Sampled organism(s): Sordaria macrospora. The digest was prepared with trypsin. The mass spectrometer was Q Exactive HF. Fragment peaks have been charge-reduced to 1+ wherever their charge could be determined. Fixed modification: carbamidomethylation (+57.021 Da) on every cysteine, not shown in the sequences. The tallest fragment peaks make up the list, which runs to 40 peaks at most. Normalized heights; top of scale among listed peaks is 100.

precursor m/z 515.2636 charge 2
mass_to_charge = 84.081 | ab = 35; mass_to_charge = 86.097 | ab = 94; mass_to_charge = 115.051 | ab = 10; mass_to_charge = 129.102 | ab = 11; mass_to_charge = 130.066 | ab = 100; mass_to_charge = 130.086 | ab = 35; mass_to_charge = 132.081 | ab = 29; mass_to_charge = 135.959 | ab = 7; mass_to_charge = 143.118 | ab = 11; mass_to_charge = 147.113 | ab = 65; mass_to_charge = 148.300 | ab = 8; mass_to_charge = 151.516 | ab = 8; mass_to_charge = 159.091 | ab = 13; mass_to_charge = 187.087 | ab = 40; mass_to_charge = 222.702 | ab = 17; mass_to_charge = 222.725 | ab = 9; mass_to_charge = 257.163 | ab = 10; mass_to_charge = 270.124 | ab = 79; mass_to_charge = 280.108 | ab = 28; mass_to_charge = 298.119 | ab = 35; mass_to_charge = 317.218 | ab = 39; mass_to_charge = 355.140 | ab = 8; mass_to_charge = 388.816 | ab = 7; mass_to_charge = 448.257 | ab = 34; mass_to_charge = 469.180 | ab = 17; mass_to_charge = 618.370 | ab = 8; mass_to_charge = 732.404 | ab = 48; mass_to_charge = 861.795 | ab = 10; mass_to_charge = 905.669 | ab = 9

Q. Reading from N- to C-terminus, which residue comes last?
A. It is lysine (K).

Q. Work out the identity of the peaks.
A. 84.081 [immonium K-NH3], 86.097 [immonium L/I], 115.051 [int. GG], 129.102 [y1-H2O], 130.086 [y1-NH3], 147.113 [y1], 159.091 [immonium W], 270.124 [a2], 280.108 [b2-H2O], 298.119 [b2], 317.218 [y3], 355.140 [b3], 448.257 [y4], 469.180 [b5], 618.370 [y6], 732.404 [y8]

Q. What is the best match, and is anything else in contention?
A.
* [-17.0265]-QWGGGIMGIK (high)

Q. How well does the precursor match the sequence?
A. The theoretical m/z is 515.2629, which gives an error of +1.3 ppm.

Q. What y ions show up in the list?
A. y1, y3, y4, y6 and y8.